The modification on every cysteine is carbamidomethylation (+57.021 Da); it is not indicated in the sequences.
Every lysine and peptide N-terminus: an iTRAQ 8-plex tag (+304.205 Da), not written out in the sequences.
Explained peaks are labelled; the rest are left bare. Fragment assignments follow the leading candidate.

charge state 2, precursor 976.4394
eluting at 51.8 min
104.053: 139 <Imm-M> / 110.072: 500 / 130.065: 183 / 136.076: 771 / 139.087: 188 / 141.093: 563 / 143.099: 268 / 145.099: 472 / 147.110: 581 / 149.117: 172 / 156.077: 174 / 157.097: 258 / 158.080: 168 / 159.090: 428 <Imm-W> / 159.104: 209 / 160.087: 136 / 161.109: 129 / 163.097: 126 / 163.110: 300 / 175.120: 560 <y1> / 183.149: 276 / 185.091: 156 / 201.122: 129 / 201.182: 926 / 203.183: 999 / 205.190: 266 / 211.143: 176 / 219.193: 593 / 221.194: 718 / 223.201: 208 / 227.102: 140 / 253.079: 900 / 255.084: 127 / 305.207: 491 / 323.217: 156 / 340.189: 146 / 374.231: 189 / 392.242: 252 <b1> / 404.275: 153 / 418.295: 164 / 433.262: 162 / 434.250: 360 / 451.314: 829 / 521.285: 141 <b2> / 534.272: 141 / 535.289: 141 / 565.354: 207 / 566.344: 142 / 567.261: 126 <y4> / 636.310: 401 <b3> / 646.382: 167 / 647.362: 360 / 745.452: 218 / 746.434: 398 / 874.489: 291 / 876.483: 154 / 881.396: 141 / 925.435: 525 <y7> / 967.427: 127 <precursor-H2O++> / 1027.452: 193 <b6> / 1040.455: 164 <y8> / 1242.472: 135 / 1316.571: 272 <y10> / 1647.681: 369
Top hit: SEDFEDTWAFMNR
Match confidence: confident
Chemical formula: C79[13C]7H122N21[15N]O28S
Error: -4.2 ppm
Explained intensity: 17%
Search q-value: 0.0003
Protein: Ubiquinone biosynthesis protein (C7M84_006726, A0A3R7QQM9)
Taxon: Penaeus vannamei
Neutral mass: 1950.864 Da

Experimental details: Sample: Penaeus vannamei. Conditions of this sample: material: hepatopancreas; treatment: white spot syndrome virus infection; time: 12 h post infection. Enzyme used for proteolysis: trypsin. Mass spectrometer: Q Exactive HF.